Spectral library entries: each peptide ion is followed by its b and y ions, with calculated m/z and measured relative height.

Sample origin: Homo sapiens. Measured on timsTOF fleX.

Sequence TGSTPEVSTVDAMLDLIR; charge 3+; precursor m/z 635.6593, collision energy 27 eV
> 760.439/100 y6
> 523.289/81 y9++
> 516.314/75 y4
> 779.911/73 y14++
> 629.398/64 y5
> 860.400/61 b9
> 1074.495/58 b11
> 672.320/45 b7
> 946.503/42 y8
> 831.476/37 y7
> 1145.532/37 b12
> 573.251/32 b6
> 401.287/30 y3
> 759.352/30 b8
> 959.468/23 b10

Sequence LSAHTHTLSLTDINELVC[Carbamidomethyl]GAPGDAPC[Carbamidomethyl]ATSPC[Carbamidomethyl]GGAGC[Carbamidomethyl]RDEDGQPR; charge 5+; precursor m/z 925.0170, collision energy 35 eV
> 581.814/100 b11++
> 873.955/96 b16++
> 817.413/92 b15++
> 910.376/92 y17++
> 695.870/91 b13++
> 1237.603/82 b24++
> 1025.910/81 y19++
> 1032.015/81 b19++
> 861.458/76 b8
> 639.328/69 b12++
> 1109.955/69 y21++
> 923.489/61 b17++
> 630.773/59 y11++
> 1067.533/58 b20++
> 647.326/57 b6
> 1244.505/57 y24++
> 1388.550/53 y27++
> 752.891/50 b14++
> 816.336/50 y15++
> 1074.436/50 y20++
> 1202.084/50 b23++
> 816.348/47 y7
> 1308.535/46 y26++
> 1195.979/40 y23++
> 1438.084/38 y28++
> 1280.024/37 y25++
> 948.490/36 b9
> 1003.504/33 b18++
> 945.895/30 y18++
> 748.374/25 b7
> 1061.574/17 b10
> 659.284/9 y12++
> 767.810/9 y14++

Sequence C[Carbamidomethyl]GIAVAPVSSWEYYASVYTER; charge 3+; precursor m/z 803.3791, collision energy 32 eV
> 754.373/100 y6
> 576.272/71 y9++
> 572.286/60 b6
> 825.410/58 y7
> 405.209/55 y3
> 942.471/53 b10
> 954.444/52 y16++
> 568.273/51 y4
> 501.249/45 b5
> 1280.579/40 y10
> 918.926/39 y15++
> 1128.551/39 b11
> 733.833/38 y11++
> 855.439/35 b9
> 402.181/34 b4
> 331.143/32 b3
> 768.407/32 b8
> 1420.657/31 b13
> 1151.537/28 y9
> 667.341/26 y5
> 1466.659/19 y11
> 988.473/9 y8
> 1257.593/9 b12